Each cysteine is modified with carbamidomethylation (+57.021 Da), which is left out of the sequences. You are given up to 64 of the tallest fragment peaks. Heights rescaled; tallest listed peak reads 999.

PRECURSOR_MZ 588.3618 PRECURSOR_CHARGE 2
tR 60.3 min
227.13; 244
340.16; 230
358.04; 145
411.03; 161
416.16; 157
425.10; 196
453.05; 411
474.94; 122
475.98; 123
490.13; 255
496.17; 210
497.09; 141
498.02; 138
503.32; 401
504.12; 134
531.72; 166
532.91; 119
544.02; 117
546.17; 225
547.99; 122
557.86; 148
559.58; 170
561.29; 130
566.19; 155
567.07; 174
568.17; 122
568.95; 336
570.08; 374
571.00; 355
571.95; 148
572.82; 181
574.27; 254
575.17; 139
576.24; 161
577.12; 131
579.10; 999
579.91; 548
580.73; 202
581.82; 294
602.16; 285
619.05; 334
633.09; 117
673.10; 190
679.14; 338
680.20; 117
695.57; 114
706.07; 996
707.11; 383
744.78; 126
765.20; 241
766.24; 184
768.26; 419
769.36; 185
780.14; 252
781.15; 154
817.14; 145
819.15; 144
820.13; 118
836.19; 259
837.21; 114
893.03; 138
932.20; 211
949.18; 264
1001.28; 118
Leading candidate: LLLAYVSIQR
Conf.: confident
Mods: none; Elemental formula: C55H94N14O14; Monoisotopic mass: 1174.7074 Da; Mass error: +1.4 ppm; Cleavages seen: 8 of 9; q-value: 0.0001; Neutral mass: 1174.709 Da
Assigned peaks: precursor-18^2 579.10; y(4) 503.32; y(5) 602.16; y(7) 836.19; b(5) 574.27; b(2) 227.13; y(6) 765.20; b(3) 340.16; b(6) 673.10; y(9)^2 531.72; b(4) 411.03; y(3) 416.16; b(9) 1001.28; y(7) M+1 837.21

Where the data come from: Protease: trypsin. Frag. method: CID. Expect fragment mass errors of up to 0.5 m/z.